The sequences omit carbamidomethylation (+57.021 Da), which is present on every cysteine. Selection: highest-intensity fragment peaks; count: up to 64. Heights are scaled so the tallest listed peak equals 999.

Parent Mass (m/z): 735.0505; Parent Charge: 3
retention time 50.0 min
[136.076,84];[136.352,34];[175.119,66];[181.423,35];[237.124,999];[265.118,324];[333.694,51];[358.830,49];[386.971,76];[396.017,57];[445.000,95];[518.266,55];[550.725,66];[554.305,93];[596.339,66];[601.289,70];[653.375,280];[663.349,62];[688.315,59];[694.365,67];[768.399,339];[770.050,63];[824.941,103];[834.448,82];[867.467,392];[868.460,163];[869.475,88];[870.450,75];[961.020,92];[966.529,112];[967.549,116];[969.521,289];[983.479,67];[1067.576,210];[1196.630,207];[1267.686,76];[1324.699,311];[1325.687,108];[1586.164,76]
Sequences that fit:
1) TYTGLQTLGAETVVDVELHR at M+1, probability 0.90
Mods: none; Backbone bonds with an ion: 11 of 19; From protein: YEATS domain-containing protein 2 (YEATS2, Q9ULM3); Species: Homo sapiens; Observed mass: 2202.130 Da (M+1 peak)
Peak assignments:
- imm. Y, 136.076
- y1, 175.119
- a2, 237.124
- b2, 265.118
- b5-H2O, 518.266
- y4, 554.305
- y5, 653.375
- y6, 768.399
- y15-H2O^2, 824.941
- y7, 867.467
- y18-NH3^2, 961.020
- y8, 966.529
- y18^2, 969.521
- y9, 1067.576
- y10, 1196.630
- y11, 1267.686
- y12, 1324.699

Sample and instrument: Taxon: Homo sapiens. The enzyme used for digestion was trypsin. Spectra were acquired by HCD fragmentation.